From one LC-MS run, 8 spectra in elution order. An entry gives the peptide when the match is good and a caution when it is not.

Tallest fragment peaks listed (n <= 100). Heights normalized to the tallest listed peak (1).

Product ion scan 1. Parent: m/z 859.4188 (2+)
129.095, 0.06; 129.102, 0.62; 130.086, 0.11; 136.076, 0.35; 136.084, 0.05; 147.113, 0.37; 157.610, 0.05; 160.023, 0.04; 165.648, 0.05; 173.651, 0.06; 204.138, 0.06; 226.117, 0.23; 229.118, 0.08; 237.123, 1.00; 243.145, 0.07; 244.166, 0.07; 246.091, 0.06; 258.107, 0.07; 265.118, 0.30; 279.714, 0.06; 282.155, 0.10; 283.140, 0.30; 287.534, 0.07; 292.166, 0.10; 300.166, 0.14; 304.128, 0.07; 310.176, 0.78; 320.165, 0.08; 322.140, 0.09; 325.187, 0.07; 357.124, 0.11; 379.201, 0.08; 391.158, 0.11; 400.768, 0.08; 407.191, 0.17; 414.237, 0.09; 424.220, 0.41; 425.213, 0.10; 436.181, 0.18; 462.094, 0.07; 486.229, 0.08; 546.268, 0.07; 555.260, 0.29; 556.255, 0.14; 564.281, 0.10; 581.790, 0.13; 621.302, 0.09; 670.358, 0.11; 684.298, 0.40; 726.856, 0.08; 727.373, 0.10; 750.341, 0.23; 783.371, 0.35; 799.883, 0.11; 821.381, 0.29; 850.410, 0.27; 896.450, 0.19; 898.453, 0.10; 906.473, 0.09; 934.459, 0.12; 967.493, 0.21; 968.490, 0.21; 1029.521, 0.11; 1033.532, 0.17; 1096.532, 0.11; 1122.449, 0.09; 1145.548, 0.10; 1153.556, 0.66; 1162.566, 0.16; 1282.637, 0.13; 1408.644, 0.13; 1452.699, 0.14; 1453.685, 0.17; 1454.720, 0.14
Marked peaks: 129.102 = y1-18 | 130.086 = y1-17 | 136.076 = imm Y | 147.113 = y1 | 229.118 = int(VE) | 237.123 = a2 | 243.145 = int(NK) | 246.091 = int(MN) | 258.107 = int(GEA) | 265.118 = b2 | 292.166 = y2-18 | 300.166 = int(GNK) | 304.128 = b3-18 | 310.176 = y2 | 322.140 = b3 | 407.191 = y3-17 | 424.220 = y3 | 436.181 = b4 | 546.268 = b5-18 | 555.260 = y4 | 564.281 = b5 | 581.790 = b11(2+) | 621.302 = b6 | 684.298 = y5 | 726.856 = y13(2+) | 750.341 = b7 | 783.371 = y6 | 799.883 = y14-17(2+) | 821.381 = b8 | 850.410 = p-17(2+) | 896.450 = y7 | 906.473 = a9 | 934.459 = b9 | 967.493 = y8 | 968.490 = y8 13C | 1033.532 = b10 | 1096.532 = y9 | 1145.548 = b11-17 | 1153.556 = y10 | 1162.566 = b11 | 1452.699 = y13
Top hit: TYGNKGEAIVEMNYK picked at isotope +1 (prob. 0.99)

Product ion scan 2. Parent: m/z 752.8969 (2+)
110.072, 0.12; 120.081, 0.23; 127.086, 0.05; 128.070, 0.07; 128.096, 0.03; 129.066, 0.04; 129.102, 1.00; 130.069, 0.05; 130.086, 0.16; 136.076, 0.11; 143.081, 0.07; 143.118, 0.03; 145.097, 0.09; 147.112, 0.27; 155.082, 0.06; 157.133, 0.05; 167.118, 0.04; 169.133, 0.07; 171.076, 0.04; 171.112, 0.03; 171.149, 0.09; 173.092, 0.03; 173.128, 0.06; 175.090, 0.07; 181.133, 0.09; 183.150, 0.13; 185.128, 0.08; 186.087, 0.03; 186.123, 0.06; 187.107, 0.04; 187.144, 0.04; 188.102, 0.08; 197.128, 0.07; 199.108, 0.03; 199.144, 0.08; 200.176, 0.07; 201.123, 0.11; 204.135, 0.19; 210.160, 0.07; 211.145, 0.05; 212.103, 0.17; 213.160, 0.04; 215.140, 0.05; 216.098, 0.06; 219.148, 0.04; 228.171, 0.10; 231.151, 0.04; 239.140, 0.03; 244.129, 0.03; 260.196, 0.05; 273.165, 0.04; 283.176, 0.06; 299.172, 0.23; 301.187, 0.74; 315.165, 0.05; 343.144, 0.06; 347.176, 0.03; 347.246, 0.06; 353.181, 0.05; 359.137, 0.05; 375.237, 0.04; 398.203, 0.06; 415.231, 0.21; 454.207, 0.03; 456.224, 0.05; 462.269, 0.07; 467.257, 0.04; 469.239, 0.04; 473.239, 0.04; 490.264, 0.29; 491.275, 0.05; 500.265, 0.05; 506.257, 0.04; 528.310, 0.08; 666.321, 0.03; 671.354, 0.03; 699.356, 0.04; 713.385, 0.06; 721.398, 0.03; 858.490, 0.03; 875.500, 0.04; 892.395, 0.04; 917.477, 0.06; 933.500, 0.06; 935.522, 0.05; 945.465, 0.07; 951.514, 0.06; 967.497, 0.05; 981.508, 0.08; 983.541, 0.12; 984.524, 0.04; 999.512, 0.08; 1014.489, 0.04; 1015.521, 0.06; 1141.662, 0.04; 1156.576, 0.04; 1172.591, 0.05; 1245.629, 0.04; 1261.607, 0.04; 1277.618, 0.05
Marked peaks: 120.081 = imm F | 129.102 = y1-18 | 130.086 = y1-17 | 147.112 = y1 | 186.123 = y2-18 | 187.107 = y2-17 | 200.176 = a2 | 204.135 = y2 | 210.160 = b2-18 | 211.145 = b2-17 | 228.171 = b2 | 283.176 = y3-18 | 301.187 = y3 | 347.246 = a3 | 375.237 = b3 | 398.203 = y4-17 | 415.231 = y4 | 462.269 = a4 | 473.239 = b4-17 | 490.264 = b4 | 528.310 = y5 | 699.356 = b6-18 | 1015.521 = y9 | 1277.618 = y11
Top hit: KVFDP[Oxidation]NM[Oxidation]ILNPGK (prob. 0.70)

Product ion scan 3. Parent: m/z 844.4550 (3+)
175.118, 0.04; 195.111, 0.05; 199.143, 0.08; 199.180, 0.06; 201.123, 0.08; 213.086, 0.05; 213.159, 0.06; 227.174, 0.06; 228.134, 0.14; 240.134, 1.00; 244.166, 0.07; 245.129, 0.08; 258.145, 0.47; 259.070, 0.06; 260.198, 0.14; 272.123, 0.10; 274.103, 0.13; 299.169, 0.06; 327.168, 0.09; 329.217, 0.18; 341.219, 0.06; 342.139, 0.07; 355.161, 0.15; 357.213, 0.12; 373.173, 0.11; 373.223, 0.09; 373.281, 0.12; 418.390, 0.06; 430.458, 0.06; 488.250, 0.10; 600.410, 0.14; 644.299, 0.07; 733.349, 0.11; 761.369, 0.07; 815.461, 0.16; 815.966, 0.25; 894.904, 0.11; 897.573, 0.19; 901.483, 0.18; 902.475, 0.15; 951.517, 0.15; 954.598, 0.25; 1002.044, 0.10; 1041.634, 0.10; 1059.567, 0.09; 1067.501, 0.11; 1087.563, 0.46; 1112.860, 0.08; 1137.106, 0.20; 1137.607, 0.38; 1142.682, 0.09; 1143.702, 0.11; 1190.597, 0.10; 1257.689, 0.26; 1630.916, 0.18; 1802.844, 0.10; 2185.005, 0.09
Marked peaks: 199.143 = int(VV) | 199.180 = int(IL-28) | 201.123 = int(TV) | 213.086 = int(DP) | 227.174 = int(IL) | 228.134 = int(IN) | 240.134 = b3-18 | 245.129 = int(PF) | 258.145 = b3 | 260.198 = y2 | 272.123 = int(VGD) | 274.103 = int(GDT) | 329.217 = a4 | 341.219 = int(INI) | 357.213 = b4 | 373.173 = int(VGDT) | 373.223 = int(PFK) | 373.281 = y3 | 488.250 = int(DPFK) | 600.410 = y5 | 815.461 = y15(2+) | 815.966 = y15(2+) 13C | 897.573 = y8 | 901.483 = y17(2+) | 954.598 = y9 | 1041.634 = y10 | 1087.563 = y21(2+) | 1137.106 = y22(2+) | 1137.607 = y22(2+) 13C | 1142.682 = y11 | 1257.689 = y12
Top hit: ASVVGDTVGDPFKDTSGPSINILIK picked at isotope +1 (prob. 0.99)

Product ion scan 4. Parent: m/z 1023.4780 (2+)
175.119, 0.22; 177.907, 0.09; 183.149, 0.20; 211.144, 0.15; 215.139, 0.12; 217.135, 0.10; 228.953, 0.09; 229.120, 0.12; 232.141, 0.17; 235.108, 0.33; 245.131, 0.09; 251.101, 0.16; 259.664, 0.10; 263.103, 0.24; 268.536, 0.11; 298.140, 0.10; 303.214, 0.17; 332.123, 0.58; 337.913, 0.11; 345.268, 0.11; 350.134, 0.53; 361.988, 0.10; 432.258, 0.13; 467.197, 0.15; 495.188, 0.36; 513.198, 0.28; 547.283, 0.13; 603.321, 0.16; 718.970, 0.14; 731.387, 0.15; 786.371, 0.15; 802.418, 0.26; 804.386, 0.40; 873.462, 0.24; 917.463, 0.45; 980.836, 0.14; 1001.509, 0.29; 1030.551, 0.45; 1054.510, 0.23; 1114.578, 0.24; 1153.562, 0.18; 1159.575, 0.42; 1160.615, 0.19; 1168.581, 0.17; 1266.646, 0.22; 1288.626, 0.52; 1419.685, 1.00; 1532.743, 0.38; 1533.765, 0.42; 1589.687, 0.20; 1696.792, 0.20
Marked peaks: 175.119 = y1 | 217.135 = int(IM-28) | 235.108 = a2 | 245.131 = int(IM) | 251.101 = int(SY) | 263.103 = b2 | 303.214 = y2 | 332.123 = b3-18 | 350.134 = b3 | 432.258 = y3 | 495.188 = b4-18 | 513.198 = b4 | 547.283 = y4 | 786.371 = y6-18 | 804.386 = y6 | 917.463 = y7 | 1030.551 = y8 | 1288.626 = y10 | 1419.685 = y11 | 1532.743 = y12
Top hit: DFSYIMEELIQEDEKR picked at isotope +1 (prob. 0.99)

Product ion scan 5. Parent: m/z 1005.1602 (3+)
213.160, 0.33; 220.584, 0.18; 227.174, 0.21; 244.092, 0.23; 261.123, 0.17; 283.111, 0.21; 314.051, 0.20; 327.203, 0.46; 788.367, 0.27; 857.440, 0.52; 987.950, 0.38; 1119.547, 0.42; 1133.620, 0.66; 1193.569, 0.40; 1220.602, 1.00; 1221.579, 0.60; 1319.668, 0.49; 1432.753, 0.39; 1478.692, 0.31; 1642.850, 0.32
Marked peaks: 213.160 = b2 | 327.203 = b3 | 1119.547 = y9 | 1220.602 = y10 | 1319.668 = y11 | 1432.753 = y12
Top hit: VINSTLGAFM[Oxidation]DDDGKLVTFDSVYSVFR picked at isotope +1 (prob. 0.90)

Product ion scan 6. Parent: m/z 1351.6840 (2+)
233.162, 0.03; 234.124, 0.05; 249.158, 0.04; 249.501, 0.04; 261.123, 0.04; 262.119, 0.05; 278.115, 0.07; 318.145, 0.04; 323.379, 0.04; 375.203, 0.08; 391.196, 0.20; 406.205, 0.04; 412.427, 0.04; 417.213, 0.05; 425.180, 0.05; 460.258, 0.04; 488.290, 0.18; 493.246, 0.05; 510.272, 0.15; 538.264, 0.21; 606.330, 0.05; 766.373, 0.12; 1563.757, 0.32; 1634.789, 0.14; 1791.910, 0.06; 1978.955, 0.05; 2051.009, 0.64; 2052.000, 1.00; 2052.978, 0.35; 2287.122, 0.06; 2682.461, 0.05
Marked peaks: 234.124 = int(NF-28) | 249.158 = a2 | 261.123 = int(PY) | 262.119 = int(NF) | 278.115 = int(YN) | 318.145 = int(PYG) | 375.203 = int(NFI) | 391.196 = b3 | 417.213 = int(PYGV) | 425.180 = int(YNF) | 488.290 = y4 | 510.272 = a4 | 538.264 = b4 | 766.373 = y6 | 1563.757 = y13 | 1634.789 = y14 | 2051.009 = y18 | 2052.000 = y18 13C
Top hit: LYNFIPYGVAPETELIDYDAIER picked at isotope +1 (prob. 0.90)

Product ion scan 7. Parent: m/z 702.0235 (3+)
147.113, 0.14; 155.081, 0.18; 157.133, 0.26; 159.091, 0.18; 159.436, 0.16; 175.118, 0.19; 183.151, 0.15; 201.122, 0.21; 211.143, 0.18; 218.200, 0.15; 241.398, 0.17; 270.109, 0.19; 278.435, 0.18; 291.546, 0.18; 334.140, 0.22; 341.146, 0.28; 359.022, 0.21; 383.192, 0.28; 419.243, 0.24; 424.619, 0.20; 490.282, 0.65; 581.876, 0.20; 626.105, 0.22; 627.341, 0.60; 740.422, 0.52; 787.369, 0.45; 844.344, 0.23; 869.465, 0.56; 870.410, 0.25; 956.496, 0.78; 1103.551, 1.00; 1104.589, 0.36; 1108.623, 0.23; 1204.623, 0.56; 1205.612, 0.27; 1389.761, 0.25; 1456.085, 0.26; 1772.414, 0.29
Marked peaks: 155.081 = int(PG) | 175.118 = y1 | 183.151 = a2 | 211.143 = b2 | 270.109 = int(PGN[Deamidated]) | 334.140 = int(ADF) | 341.146 = int(PGN[Deamidated]A) | 383.192 = b4 | 419.243 = y3 | 490.282 = y4 | 627.341 = y5 | 740.422 = y6 | 787.369 = b8 | 869.465 = y7 | 956.496 = y8 | 1103.551 = y9 | 1204.623 = y10
Top hit: IPGN[Deamidated]ADFALTFSELHALMR (prob. 0.90)

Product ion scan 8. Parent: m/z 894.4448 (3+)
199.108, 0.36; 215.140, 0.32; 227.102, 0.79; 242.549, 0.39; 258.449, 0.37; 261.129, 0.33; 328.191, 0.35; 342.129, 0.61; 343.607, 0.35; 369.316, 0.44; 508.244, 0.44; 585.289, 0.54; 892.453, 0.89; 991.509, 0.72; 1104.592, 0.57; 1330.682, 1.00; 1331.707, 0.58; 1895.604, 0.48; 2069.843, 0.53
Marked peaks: 261.129 = b2 | 342.129 = int(DEP) | 508.244 = y4 | 585.289 = int(PTSALD) | 892.453 = y8 | 991.509 = y9 | 1104.592 = y10 | 1330.682 = y12
Top hit: IM[Oxidation]LFDEPTSALDPELVGDVLETMK picked at isotope +2 (prob. 0.90)

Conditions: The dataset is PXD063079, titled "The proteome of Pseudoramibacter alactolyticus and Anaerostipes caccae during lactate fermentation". The study's record names Anaerostipes caccae and Pseudoramibacter alactolyticus. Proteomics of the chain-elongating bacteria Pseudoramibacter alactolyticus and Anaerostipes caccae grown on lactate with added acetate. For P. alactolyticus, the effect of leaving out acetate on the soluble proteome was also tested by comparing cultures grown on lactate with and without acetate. Mid-exponential cell pellets lysed by bead beating in deoxycholate/B-PER, TCA precipitation, reduction/alkylation, trypsin digestion, C18 tip cleanup; label-free nanoLC-MS/MS on Q Exactive, C18, positive mode, Top10 DDA. Sample conditions: material: cells; time: mid-exponential phase. Digestion of the proteins employed trypsin. Peptides were fragmented with HCD and the spectra were recorded on Q Exactive.